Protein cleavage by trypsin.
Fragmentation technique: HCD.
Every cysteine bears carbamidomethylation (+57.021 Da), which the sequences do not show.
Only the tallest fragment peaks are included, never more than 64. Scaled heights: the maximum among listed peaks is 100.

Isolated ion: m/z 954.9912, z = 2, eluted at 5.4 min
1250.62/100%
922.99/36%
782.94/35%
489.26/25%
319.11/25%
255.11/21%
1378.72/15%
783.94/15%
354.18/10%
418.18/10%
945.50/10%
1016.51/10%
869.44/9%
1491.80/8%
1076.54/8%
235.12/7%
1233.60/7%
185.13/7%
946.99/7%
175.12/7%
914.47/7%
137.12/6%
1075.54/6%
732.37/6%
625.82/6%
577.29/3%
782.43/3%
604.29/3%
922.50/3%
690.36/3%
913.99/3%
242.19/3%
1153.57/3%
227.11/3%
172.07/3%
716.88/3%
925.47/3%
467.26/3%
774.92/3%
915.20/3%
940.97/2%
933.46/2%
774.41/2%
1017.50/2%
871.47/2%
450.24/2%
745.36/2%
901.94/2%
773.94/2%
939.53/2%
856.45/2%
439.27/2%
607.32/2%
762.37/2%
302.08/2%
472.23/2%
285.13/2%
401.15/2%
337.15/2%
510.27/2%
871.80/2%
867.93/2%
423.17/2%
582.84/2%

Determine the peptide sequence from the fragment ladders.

The uncharged mass of the precursor at m/z 954.9912 (2+) is 1907.968 Da.

We read the y series from the C-terminus, starting from water plus a proton (19.018):
y1 175.12: +156.10 = R
y3 489.26: +314.14 = a mass that would fit Q + W
y4 604.29: +115.03 = D
y5 732.37: +128.08 = K
y6 869.44: +137.07 = H
y7 1016.51: +147.07 = F
y8 1153.57: +137.06 = H
y9 1250.62: +97.05 = P
y10 1378.72: +128.10 = K
y11 1491.80: +113.08 = L/I
The gap from the last y ion to the whole peptide (MH+) is 417.18, which corresponds to an open gap

b ladder as read from the N-terminus, with a proton (1.007) as the base:
b2 172.07: +171.06 = a mass that would fit G + N
b3 319.11: +147.04 = M(+15.99)
b4 418.18: +99.07 = V

Combined: [171.06 Da]M[Oxidation]VLKPHFHKD[314.14 Da]R. These steps give only the mass of each gap. Any L could be I.

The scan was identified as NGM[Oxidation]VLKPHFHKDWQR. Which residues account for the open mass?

NG weighs 171.064, for the gap of 171.06.
WQ weighs 314.138, for the gap of 314.14.
Its calculated mass is 1907.958 Da, and the precursor gives 1907.968.

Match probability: 99%
Fragment assignments: y(9) (1250.62), prec-CH4SO++ (922.99), y(3) (489.26), b(3) (319.11), b(3)-CH4SO (255.11), y(10) (1378.72), b(4)-CH4SO (354.18), b(4) (418.18), y(7) (1016.51), y(6) (869.44), y(11) (1491.80), int(PH) (235.12), y(9)-NH3 (1233.60), y(1) (175.12), y(5) (732.37), y(9)++ (625.82), y(8)++ (577.29), y(4) (604.29), int(LK) (242.19), y(8) (1153.57), b(2) (172.07), b(5)-CH4SO (467.26), b(3)-NH3 (302.08), y(3)-NH3 (472.23), int(HF) (285.13), b(4)-NH3 (401.15), b(14)++ (867.93)